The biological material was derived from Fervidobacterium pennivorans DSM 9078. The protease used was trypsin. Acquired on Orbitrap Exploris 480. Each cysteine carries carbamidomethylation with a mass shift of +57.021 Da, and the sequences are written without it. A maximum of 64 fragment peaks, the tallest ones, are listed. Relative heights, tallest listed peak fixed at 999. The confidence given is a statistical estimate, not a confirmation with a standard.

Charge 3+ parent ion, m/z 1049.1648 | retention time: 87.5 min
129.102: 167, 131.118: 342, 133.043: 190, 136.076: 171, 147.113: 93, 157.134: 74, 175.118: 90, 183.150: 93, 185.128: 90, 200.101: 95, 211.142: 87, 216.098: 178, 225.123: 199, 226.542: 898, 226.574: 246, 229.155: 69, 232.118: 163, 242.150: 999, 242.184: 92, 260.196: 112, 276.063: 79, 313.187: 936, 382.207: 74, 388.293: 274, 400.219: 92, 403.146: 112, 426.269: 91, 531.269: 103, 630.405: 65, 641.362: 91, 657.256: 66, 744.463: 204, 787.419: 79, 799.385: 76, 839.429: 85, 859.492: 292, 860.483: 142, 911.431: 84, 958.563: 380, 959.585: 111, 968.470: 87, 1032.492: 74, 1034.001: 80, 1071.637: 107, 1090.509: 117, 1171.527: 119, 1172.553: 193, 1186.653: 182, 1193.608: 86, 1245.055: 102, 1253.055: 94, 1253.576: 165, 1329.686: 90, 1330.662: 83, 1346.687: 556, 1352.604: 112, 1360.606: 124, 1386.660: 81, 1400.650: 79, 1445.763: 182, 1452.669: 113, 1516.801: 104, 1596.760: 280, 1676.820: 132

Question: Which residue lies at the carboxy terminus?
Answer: It is lysine (K).

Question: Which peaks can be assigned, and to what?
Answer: y(1) (147.113); y(2) (260.196); y(3) (388.293); y(6) (744.463); y(7) (859.492); y(8) (958.563); y(9) (1071.637); y(10) (1186.653); y(11) (1346.687); y(12) (1445.763); y(13) (1516.801); y(14) (1676.820); y(18)^2+ (1032.492); y(20)^2+ (1171.527); y(21)^2+ (1253.055); y(23)^2+ (1360.606); y(25)^2+ (1452.669); b(2) (242.150); b(3) (313.187); b(4) (426.269); b(6) (641.362); y(1)-H2O (129.102); y(2)-H2O (242.184); y(11)-NH3 (1329.686); b(2)-NH3 (225.123); int. AL-CO (157.134); int. AL (185.128); int. QA (200.101); int. SQ (216.098); int. CD (276.063); int. QALS (400.219); imm. C(cam) (133.043); imm. Y (136.076)

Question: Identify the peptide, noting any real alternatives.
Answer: LQALSQYYDENGSCAVCDIVDNEIKLK (prob. 99%)

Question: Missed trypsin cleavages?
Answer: 1: after K25.